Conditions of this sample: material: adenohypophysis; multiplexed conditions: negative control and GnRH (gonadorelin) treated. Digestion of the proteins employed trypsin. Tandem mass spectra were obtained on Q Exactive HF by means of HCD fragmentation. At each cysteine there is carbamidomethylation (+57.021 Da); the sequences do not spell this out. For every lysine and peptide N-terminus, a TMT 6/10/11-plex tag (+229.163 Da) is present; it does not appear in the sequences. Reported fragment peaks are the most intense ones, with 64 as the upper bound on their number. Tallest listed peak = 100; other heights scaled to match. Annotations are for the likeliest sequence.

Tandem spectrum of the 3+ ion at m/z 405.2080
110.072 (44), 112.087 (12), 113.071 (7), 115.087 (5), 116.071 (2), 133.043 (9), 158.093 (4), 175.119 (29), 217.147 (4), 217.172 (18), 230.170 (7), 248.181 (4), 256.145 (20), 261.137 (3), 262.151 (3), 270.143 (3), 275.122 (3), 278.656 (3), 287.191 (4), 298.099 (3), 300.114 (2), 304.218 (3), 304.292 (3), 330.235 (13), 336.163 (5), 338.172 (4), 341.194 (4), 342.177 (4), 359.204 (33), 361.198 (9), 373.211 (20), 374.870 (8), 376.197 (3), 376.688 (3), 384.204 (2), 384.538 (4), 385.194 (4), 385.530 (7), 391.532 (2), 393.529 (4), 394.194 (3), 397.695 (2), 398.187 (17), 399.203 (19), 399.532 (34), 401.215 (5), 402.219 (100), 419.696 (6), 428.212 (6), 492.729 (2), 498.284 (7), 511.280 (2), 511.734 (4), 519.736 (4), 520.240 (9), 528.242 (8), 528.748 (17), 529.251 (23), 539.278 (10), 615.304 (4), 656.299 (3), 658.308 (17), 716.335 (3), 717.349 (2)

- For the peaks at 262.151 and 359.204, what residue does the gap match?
  Subtraction gives 97.053, which matches the residue mass of proline (P) (97.053).

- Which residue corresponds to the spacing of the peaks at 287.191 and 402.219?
  Peak-to-peak difference 115.028; matches aspartate (D), residue mass 115.027.

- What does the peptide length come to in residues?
  The peptide has 8 residues.

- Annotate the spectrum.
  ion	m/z
immonium H	110.072
immonium R-NH3	112.087
immonium C(cam)	133.043
y1-NH3+	158.093
y1+	175.119
intact tag	230.170
b3-H2O++	261.137
y2+	262.151
b3++	270.143
b1+	287.191
HC internal	298.099
y5++	338.172
y3-H2O+	341.194
y3-NH3+	342.177
y3+	359.204
b2-H2O+	384.204
y6-H2O++	397.695
y6-NH3++	398.187
precursor-H2O+++	399.203
precursor-NH3+++	399.532
b2+	402.219
b5-NH3++	419.696
b5++	428.212
y4-NH3+	498.284
a3+	511.280
b7-NH3++	511.734
b3+	539.278
y5-NH3+	658.308

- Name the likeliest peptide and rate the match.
  * GDHCRPSR (99%)